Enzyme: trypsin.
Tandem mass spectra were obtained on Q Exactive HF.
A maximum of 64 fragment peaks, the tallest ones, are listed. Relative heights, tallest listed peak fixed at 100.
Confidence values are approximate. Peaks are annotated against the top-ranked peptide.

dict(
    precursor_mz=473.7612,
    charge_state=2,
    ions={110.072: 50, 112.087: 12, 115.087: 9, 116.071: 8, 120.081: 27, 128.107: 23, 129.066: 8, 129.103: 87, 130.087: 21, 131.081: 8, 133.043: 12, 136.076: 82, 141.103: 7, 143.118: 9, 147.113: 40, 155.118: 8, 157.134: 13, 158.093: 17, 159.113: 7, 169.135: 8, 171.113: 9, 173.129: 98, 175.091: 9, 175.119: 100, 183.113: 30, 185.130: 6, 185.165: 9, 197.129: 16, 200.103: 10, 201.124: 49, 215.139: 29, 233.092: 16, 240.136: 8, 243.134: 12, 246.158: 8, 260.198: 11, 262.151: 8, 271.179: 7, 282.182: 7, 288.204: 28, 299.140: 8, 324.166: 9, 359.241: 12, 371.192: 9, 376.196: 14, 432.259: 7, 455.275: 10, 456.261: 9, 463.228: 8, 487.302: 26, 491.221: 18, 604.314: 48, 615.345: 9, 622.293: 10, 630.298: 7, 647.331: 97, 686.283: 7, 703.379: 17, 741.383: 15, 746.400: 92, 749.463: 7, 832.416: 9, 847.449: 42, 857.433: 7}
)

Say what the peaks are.
y1 = 175.119; a2 = 173.129; y5 = 647.331; y6 = 746.400; b2 = 201.124; y7 = 847.449; b2-H2O = 183.113; y2 = 288.204; y4 = 487.302; y1-NH3 = 158.093; int AL-CO = 157.134; imm. C(cam) = 133.043; imm. R-NH3 = 112.087; y3 = 359.241; int QA = 200.103; y5++ = 324.166; y5-NH3 = 630.298; b3-H2O = 282.182; y2-NH3 = 271.179; int AL = 185.130

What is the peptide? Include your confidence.
VTVC[+57.0215]QALR
Assignment confidence: 99%
Other candidates: none close

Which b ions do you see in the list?
b2.

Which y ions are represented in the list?
y1, y2, y3, y4, y5, y6 and y7.

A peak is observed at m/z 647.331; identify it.
Ion: y5. m/z: 647.331. Corresponds to the last 5 residues (CQALR), charge 1+.

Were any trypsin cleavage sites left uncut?
No site was missed.